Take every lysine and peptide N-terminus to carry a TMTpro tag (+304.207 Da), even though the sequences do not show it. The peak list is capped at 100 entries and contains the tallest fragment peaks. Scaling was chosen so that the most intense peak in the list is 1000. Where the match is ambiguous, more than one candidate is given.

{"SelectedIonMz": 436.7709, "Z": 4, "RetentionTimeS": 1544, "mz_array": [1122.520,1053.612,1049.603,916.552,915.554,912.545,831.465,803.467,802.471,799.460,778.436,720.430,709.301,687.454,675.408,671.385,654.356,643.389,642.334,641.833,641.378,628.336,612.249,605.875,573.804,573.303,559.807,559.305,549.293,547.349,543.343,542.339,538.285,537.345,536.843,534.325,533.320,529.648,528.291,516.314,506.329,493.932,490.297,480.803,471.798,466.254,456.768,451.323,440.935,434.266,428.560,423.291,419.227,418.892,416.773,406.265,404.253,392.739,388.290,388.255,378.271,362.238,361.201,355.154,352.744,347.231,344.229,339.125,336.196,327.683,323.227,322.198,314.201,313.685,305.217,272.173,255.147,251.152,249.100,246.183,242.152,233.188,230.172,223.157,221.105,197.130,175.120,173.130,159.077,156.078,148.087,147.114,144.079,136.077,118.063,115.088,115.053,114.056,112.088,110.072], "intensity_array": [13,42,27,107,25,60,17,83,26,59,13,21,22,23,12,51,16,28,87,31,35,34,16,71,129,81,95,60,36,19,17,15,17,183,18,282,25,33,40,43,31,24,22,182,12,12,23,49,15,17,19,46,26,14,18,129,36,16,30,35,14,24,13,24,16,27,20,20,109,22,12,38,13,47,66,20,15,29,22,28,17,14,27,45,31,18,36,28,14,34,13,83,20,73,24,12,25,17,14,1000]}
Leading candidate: TQHIQQPRK
P(correct): 0.99
Other candidates: none in contention
Formula: C64[13C]14H132N20[15N]4O20
Calculated monoisotopic mass: 1743.0401 Da
Error: +8.2 ppm
Intensity explained: 52%
Backbone bonds with an ion: 7 of 8
From protein: Death-associated protein 1 (Dap, Q91XC8)
Location: 94-102
Species: Mus musculus
Peaks accounted for:
110.072,Imm-H
112.088,Imm-R-NH3
223.157,internal-HI-CO
242.152,internal-IQ
251.152,internal-HI
305.217,tag ion
327.683,b3-NH3^2+
336.196,b3^2+
344.229,y3-NH3^2+
352.744,y3^2+
378.271,a1
392.739,b4^2+
404.253,y7^3+
406.265,b1
416.773,y4^2+
451.323,y1
456.768,b5^2+
480.803,y5^2+
506.329,a2
516.314,b2-H2O
534.325,b2
537.345,y6^2+
605.875,y7^2+
643.389,a3
654.356,b3-NH3
671.385,b3
687.454,y3-NH3

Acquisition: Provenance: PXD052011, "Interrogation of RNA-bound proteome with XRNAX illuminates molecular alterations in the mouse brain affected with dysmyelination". Sample organism: Mus musculus. Conditions of this sample: material: whole brain. Cleavage enzyme: trypsin. These are HCD spectra acquired on Q Exactive HF-X.